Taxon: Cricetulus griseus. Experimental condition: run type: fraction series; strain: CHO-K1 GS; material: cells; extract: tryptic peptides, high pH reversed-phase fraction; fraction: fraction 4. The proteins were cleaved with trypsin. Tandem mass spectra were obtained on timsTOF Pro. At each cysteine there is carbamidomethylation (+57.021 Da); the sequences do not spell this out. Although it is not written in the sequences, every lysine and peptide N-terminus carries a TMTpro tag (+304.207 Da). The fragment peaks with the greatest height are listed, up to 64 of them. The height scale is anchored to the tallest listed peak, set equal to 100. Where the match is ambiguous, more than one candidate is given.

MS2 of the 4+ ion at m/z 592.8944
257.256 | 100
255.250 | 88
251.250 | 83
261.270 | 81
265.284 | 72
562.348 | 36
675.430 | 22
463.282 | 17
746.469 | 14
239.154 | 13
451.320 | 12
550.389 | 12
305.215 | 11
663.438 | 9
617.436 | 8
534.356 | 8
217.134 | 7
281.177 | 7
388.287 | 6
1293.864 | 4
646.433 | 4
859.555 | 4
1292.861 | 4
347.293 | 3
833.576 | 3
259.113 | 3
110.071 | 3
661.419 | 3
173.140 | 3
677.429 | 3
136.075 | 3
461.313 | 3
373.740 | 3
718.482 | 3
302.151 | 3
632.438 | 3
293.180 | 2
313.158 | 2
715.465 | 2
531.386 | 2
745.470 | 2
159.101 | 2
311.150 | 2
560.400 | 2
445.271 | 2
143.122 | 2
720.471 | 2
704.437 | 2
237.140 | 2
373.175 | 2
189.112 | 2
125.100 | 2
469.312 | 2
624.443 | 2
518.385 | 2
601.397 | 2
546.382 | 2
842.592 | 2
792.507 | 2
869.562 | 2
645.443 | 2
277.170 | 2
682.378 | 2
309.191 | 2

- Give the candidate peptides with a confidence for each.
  {"GTVLAIKPFGILVK": "99%"}

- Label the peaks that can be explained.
  305.22 tag ion, 445.27 b2-H2O, 451.32 y1, 463.28 b2, 534.36 a3, 550.39 y2, 562.35 b3, 646.43 b7²⁺, 675.43 b4, 746.47 b5, 833.58 y5, 859.56 b6

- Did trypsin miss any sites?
  The peptide contains none.

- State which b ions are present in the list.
  b2, b3, b4, b5, b6 and b7.

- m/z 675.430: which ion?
  m/z 675.430 corresponds to b4, i.e. the first 4 residues (GTVL), charge 1+.